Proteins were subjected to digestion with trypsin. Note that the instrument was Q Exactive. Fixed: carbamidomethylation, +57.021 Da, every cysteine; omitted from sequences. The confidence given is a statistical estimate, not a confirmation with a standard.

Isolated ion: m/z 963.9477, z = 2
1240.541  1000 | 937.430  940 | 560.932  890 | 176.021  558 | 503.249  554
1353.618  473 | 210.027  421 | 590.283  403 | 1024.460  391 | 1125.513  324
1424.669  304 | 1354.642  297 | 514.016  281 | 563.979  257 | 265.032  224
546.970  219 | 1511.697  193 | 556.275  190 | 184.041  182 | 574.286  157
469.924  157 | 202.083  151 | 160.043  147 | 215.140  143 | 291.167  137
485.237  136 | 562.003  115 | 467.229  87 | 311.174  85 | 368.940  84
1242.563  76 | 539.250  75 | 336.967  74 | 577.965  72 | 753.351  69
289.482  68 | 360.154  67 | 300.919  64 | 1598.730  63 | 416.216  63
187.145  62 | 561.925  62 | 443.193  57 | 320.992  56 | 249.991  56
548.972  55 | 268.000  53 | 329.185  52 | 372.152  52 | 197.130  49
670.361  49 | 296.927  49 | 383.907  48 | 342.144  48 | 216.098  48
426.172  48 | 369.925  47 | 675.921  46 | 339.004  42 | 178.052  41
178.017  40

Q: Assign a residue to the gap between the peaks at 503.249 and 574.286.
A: The gap is 71.037, which matches alanine (A), residue mass 71.037.

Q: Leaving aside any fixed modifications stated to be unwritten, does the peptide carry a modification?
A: None.

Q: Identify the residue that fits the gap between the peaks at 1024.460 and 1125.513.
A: The gap is 101.053, which matches threonine (T), residue mass 101.048.

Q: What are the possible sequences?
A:
#1 LTNSSAIDTSPSYSPDGSK: 99%

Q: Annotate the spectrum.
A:
  291.167 y3
  590.283 y6
  753.351 y7
  937.430 y9
  1024.460 y10
  1125.513 y11
  1240.541 y12
  1353.618 y13
  1511.697 y15
  1598.730 y16
  215.140 b2
  329.185 b3
  416.216 b4
  503.249 b5
  574.286 b6
  1424.669 b14
  197.130 b2-H2O
  311.174 b3-H2O
  485.237 b5-H2O
  556.275 b6-H2O
  187.145 a2
  202.083 int(NS)
  216.098 int(TN)
  360.154 int(NSSA)

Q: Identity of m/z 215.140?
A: Peak m/z 215.140 -> b2: the first 2 residues (LT), charge 1+.